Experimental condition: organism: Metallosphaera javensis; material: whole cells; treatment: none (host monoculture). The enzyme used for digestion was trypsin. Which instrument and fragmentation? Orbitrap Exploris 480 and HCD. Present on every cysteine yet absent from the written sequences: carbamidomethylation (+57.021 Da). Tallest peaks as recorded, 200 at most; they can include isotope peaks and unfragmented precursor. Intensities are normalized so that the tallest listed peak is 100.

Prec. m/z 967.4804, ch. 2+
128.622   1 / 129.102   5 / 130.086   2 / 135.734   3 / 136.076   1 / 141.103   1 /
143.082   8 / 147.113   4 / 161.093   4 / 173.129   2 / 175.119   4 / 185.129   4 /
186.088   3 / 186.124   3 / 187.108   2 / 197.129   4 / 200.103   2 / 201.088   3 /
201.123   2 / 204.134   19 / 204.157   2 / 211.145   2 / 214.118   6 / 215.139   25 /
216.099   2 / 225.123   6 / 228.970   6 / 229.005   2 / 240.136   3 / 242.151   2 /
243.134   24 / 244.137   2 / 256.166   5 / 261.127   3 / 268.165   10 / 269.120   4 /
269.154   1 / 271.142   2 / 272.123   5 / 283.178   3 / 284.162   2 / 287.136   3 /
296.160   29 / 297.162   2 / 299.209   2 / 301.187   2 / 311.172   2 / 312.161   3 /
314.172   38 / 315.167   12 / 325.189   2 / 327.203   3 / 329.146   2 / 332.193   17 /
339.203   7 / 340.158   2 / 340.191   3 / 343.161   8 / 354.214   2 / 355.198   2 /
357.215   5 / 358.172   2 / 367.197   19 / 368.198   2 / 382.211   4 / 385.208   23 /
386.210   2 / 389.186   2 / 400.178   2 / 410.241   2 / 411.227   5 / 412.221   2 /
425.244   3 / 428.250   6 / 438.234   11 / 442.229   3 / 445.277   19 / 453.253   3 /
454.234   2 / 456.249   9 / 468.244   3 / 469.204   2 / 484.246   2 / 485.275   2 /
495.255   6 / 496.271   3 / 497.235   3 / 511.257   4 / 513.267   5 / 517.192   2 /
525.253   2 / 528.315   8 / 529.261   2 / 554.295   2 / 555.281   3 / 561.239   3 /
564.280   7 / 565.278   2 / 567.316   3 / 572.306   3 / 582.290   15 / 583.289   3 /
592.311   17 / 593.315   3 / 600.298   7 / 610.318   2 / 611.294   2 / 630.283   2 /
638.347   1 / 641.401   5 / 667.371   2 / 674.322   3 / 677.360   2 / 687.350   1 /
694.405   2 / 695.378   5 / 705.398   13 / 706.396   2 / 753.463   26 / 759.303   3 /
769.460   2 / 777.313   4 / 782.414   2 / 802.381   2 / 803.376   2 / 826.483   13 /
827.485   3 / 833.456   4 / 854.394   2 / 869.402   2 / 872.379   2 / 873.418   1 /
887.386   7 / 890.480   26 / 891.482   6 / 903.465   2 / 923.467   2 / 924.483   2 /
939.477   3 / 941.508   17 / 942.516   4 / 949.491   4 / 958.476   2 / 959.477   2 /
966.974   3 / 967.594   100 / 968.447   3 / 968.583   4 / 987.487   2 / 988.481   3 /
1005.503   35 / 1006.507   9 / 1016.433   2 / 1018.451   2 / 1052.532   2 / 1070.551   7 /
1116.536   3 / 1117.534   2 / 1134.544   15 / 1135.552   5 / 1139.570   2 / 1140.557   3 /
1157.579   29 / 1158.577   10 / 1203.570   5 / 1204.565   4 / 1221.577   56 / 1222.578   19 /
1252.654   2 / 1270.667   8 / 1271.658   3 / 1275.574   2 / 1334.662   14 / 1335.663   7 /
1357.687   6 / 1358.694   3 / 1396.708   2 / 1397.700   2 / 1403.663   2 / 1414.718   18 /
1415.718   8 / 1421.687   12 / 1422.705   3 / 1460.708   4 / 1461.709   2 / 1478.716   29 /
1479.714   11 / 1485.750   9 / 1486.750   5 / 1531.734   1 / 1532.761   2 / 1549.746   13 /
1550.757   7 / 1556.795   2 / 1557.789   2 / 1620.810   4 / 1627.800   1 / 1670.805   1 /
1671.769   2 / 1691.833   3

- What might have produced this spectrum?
  ELAAAGSISEN[Deamidated]GQLM[Oxidation]IQGK
Estimated probability: 0.99

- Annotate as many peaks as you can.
  129.102 y(1)-H2O, 130.086 y(1)-NH3, 143.082 internal AA, 147.113 y(1), 173.129 internal SI-CO, 185.129 internal LA, 186.088 internal GQ, 186.124 y(2)-H2O, 187.108 y(2)-NH3, 200.103 internal AAG, 201.123 internal SI, 204.134 y(2), 214.118 internal AAA, 215.139 a(2), 216.099 internal AGS, 225.123 b(2)-H2O, 242.151 internal QL, 243.134 b(2), 244.137 b(2)+i, 256.166 internal LAA, 261.127 internal LM[Oxidation], 271.142 internal AAAG, 287.136 internal AAGS, 296.160 b(3)-H2O, 297.162 b(3)-H2O+i, 314.172 b(3), 315.167 y(3)-NH3, 327.203 internal LAAA, 332.193 y(3), 357.215 a(4), 367.197 b(4)-H2O, 368.198 b(4)-H2O+i, 385.208 b(4), 386.210 b(4)+i, 389.186 internal QLM[Oxidation], 428.250 y(4)-NH3, 438.234 b(5)-H2O, 445.277 y(4), 456.249 b(5), 485.275 a(6), 495.255 b(6)-H2O, 513.267 b(6), 528.315 y(5)-CH4SO, 572.306 a(7), 582.290 b(7)-H2O, 583.289 b(7)-H2O+i, 592.311 y(5), 593.315 y(5)+i, 600.298 b(7), 611.294 y(11)²⁺, 641.401 y(6)-CH4SO, 695.378 b(8)-H2O, 705.398 y(6), 706.396 y(6)+i, 769.460 y(7)-CH4SO, 802.381 y(16)-NH3²⁺, 826.483 y(8)-CH4SO, 827.485 y(8)-CH4SO+i, 833.456 y(7), 890.480 y(8), 891.482 y(8)+i, 941.508 y(9)-CH4SO, 942.516 y(9)-CH4SO+i, 958.476 precursor-H2O²⁺, 988.481 y(9)-NH3, 1005.503 y(9), 1006.507 y(9)+i, 1070.551 y(10)-CH4SO, 1116.536 y(10)-H2O, 1117.534 y(10)-H2O+i, 1134.544 y(10), 1135.552 y(10)+i, 1157.579 y(11)-CH4SO, 1158.577 y(11)-CH4SO+i, 1203.570 y(11)-H2O, 1204.565 y(11)-H2O+i, 1221.577 y(11), 1222.578 y(11)+i, 1270.667 y(12)-CH4SO, 1334.662 y(12), 1335.663 y(12)+i, 1414.718 y(14)-CH4SO, 1415.718 y(14)-CH4SO+i, 1421.687 y(13), 1460.708 y(14)-H2O, 1461.709 y(14)-H2O+i, 1478.716 y(14), 1479.714 y(14)+i, 1485.750 y(15)-CH4SO, 1486.750 y(15)-CH4SO+i, 1531.734 y(15)-H2O, 1549.746 y(15), 1550.757 y(15)+i, 1556.795 y(16)-CH4SO, 1557.789 y(16)-CH4SO+i, 1691.833 y(17)

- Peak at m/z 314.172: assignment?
  m/z 314.172 corresponds to b(3), i.e. the first 3 residues (ELA), charge 1+.

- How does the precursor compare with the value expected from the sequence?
  The expected m/z is 967.4804, making the error 0.0 ppm.

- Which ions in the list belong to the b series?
  b2, b3, b4, b5, b6 and b7.